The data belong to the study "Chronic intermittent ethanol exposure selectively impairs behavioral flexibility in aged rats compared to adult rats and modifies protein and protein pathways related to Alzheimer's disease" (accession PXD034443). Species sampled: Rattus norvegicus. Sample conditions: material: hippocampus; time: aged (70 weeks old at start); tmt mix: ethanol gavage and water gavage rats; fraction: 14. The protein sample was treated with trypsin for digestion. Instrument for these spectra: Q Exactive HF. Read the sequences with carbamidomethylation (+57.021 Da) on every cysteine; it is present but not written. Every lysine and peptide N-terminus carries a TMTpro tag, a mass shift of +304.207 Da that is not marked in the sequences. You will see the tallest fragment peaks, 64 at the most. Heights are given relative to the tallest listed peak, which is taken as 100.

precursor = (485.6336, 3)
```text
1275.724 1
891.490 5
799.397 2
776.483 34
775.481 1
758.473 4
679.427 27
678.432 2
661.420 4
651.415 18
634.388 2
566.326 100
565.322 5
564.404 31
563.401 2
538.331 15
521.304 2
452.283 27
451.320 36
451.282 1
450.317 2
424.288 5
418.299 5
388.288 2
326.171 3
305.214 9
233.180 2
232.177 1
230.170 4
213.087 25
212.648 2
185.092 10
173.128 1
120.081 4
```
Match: FNIPDLK
Estimated confidence: near certain
Other contenders: -
PTMs: only the fixed ones | Formula: C56[13C]14H113N11[15N]4O17 | Calculated mass: 1453.8790 Da | Intensity explained: 90% | Backbone bonds with an ion: 6 of 6 | Source protein: V-type proton ATPase subunit C 1 (Atp6v1c1, Q5FVI6) | Protein positions: 38-44
Peaks accounted for: 451.320 is y1 +K; 564.404 is y2 +L; 679.427 is y3 +D; 776.483 is y4 +P; 452.283 is b1 +F; 566.326 is b2 +N; 891.490 is b5 +IPD; 661.420 is y3-H2O; 758.473 is y4-H2O; 424.288 is a1; 538.331 is a2; 651.415 is a3; 185.092 is PD-CO internal; 213.087 is PD internal; 326.171 is IPD internal; 120.081 is imm(F); 305.214 is cleaved tag